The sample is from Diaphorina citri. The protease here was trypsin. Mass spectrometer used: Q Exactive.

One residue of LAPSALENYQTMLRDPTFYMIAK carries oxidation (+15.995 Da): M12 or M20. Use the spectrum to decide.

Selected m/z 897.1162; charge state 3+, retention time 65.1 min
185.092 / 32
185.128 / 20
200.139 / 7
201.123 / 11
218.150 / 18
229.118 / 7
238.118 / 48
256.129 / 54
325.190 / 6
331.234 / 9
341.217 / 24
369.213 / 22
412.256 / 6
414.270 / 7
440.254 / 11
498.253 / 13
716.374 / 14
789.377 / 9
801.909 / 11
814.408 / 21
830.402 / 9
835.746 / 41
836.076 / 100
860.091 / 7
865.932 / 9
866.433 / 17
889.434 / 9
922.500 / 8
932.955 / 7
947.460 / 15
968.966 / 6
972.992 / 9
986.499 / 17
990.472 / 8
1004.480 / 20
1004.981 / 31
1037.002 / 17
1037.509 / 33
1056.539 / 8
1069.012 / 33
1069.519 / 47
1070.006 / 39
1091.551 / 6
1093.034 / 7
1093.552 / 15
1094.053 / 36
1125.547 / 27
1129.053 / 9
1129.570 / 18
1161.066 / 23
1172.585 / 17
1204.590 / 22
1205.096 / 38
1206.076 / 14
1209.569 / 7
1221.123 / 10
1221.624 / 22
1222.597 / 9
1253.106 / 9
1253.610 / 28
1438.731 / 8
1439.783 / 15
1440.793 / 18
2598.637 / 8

y7+ at 889.434 and y8+ at 986.499 can be matched with the modification on M20, but not with it on M12. The site is M20, and the peptide is written LAPSALENYQTMLRDPTFYM(ox)IAK.

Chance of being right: 0.95
Labelled peaks: y2+ 218.150, y3+ 331.234, y7+ 889.434, y8+ 986.499, y13++ 801.909, y14++ 865.932, y15++ 947.460, y16++ 1004.480, y17++ 1069.012, y18++ 1125.547, y19++ 1161.066, y20++ 1204.590, y21++ 1253.106, y21+++ 835.746, b2+ 185.128, b4+ 369.213, b5+ 440.254, y2-H2O+ 200.139, y2-NH3+ 201.123, y4-CH4SO+ 414.270, y8-CH4SO+ 922.500, y17-CH4SO++ 1037.002, y18-CH4SO++ 1093.552, y20-CH4SO++ 1172.585, b10-H2O+ 1069.519, a4+ 341.217, a5+ 412.256, int(APS-H2O) 238.118, int(APS) 256.129, int(PSALE) 498.253, y21+++ isotope 836.076, y14++ isotope 866.433, y16++ isotope 1004.981, y17-CH4SO++ isotope 1037.509, y18-CH4SO++ isotope 1094.053, y20++ isotope 1205.096